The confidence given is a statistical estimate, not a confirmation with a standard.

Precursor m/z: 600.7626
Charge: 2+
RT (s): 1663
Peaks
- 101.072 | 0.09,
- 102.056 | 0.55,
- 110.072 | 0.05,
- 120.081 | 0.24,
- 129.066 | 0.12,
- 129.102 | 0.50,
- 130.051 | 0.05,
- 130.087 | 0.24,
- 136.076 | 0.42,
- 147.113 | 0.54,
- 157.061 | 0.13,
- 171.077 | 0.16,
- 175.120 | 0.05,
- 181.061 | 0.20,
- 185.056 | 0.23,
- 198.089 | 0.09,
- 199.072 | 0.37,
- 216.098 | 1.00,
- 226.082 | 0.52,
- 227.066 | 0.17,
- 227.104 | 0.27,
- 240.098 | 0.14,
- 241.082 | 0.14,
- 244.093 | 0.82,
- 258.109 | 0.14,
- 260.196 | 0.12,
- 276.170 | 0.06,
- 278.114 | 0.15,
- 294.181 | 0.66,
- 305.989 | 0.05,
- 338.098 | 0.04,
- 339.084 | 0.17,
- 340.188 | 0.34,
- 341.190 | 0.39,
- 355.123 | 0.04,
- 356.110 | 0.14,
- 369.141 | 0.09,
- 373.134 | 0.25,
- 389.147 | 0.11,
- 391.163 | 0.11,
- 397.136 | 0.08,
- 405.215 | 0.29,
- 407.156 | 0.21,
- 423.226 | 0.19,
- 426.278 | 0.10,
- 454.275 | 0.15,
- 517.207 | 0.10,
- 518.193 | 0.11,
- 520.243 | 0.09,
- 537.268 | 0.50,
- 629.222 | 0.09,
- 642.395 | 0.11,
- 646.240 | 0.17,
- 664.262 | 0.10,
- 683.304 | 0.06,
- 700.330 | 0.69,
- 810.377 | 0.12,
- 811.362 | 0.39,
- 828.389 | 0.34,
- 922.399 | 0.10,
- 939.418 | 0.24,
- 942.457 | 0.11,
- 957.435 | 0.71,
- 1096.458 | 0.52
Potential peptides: {"NEEQYNEFK": "very high"}
Mods: none | Explained intensity: 71% | Cleavages seen: 7 of 8 | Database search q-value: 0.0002 | Source protein: Acetyltransferase (CD630_17310, Q186T8) | Residues the ladder does not order: N1-E2
Peak identities: 147.113 is y1, 294.181 is y2, 423.226 is y3, 537.268 is y4, 700.330 is y5, 828.389 is y6, 957.435 is y7, 244.093 is b2, 373.134 is b3, 664.262 is b5, 129.102 is y1-H2O, 130.087 is y1-NH3, 276.170 is y2-H2O, 405.215 is y3-H2O, 520.243 is y4-NH3, 683.304 is y5-NH3, 810.377 is y6-H2O, 811.362 is y6-NH3, 939.418 is y7-H2O, 226.082 is b2-H2O, 227.066 is b2-NH3, 355.123 is b3-H2O, 356.110 is b3-NH3, 646.240 is b5-H2O, 216.098 is a2, 240.098 is internal EQ-H2O, 258.109 is internal EQ, 278.114 is internal YN, 389.147 is internal YNE-H2O, 391.163 is internal NEF, 407.156 is internal YNE, 101.072 is Q immonium, 102.056 is E immonium, 120.081 is F immonium, 136.076 is Y immonium

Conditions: The sample material stems from Clostridioides difficile 630. The sample: strain: 630; material: spores; extract: total spore proteins, urea 8 M. Digest: trypsin. Fragmentation was carried out by HCD, with Q Exactive HF as the instrument.